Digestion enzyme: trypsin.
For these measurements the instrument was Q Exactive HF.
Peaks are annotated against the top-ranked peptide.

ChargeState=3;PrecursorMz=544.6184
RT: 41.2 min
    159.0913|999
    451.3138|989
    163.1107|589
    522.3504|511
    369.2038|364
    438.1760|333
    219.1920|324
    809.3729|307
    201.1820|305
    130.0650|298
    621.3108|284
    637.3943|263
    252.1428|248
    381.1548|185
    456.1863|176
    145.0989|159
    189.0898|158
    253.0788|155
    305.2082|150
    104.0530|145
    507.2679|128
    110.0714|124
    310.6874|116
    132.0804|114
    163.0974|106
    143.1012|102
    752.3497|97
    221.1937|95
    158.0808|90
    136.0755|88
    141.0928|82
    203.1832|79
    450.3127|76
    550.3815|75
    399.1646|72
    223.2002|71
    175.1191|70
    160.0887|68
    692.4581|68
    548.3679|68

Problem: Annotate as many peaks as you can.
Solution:
| m/z | ion |
|---|---|
| 104.0530 | imm(M) |
| 159.0913 | imm(W) |
| 305.2082 | tag ion |
| 310.6874 | y2-17^2 |
| 451.3138 | y1 |
| 507.2679 | b2 |
| 621.3108 | b3 |
| 637.3943 | y2 |
| 752.3497 | b4 |
| 809.3729 | b5 |

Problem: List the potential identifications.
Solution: (itraq8)-SDNMGWWK(itraq8)
P(correct): 0.99